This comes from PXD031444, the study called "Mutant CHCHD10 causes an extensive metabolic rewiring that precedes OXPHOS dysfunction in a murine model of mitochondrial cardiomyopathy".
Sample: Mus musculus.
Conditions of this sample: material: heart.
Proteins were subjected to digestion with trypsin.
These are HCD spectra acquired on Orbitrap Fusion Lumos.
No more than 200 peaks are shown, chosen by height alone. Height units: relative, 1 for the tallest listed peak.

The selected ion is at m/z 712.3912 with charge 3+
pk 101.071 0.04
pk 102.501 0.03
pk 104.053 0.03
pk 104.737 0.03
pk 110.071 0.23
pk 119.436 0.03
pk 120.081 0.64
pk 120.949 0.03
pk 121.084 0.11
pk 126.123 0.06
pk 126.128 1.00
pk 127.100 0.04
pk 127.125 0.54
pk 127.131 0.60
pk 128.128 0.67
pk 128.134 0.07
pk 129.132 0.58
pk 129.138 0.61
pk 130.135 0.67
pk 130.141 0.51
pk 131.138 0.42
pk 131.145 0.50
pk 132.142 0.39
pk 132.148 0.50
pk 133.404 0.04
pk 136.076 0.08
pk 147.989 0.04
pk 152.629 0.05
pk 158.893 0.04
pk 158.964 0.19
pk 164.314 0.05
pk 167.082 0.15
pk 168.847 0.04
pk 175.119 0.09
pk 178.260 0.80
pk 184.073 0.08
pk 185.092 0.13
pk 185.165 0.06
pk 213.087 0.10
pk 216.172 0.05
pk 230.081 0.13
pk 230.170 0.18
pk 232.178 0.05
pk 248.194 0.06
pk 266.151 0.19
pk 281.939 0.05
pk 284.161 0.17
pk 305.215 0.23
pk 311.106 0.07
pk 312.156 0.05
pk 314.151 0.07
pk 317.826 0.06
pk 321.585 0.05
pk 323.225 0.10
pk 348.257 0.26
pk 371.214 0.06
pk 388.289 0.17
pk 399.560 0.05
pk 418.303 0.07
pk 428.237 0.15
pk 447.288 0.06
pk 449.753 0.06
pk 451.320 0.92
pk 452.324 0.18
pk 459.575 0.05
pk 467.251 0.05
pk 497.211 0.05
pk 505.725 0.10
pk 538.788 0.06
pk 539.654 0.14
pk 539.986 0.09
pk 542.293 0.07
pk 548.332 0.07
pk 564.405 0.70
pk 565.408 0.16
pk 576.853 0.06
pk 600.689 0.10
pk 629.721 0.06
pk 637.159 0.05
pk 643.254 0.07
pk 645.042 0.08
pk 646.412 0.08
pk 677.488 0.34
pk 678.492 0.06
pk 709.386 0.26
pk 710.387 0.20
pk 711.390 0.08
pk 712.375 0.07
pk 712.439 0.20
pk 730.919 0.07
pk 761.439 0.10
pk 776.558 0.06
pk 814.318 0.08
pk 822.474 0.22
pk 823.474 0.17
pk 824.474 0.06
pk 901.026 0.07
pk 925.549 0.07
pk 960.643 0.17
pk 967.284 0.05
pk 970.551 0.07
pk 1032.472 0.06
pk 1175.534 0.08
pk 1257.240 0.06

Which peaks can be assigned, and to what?
y1 (451.320), y2 (564.405), y3 (677.488), y4 (776.558), y6 (960.643), b2 (311.106), b6 (643.254), b8 (814.318), internal PSV-H2O (266.151), internal PSV (284.161), immonium M (104.053), immonium F (120.081), immonium Y (136.076), whole tag (305.215), tag reporter (126.123), tag reporter (126.128), tag reporter (127.125), tag reporter (127.131), tag reporter (128.128), tag reporter (128.134), tag reporter (129.132), tag reporter (129.138), tag reporter (130.135), tag reporter (130.141), tag reporter (131.138), tag reporter (131.145), tag reporter (132.142), tag reporter (132.148), immonium F M+1 (121.084), y1 M+1 (452.324), y2 M+1 (565.408), y3 M+1 (678.492)

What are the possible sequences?
YM[Oxidation]GGFAGNITFPSVILK[TMTpro], probability 99%

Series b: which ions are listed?
b2, b6 and b8.

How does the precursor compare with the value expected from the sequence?
Taking 712.3892 as the calculated m/z, the error equals +2.8 ppm.

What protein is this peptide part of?
NADH dehydrogenase [ubiquinone] 1 beta subcomplex subunit 3 (Ndufb3, Q9CQZ6), residues 59 to 75.

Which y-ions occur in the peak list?
y1, y2, y3, y4 and y6.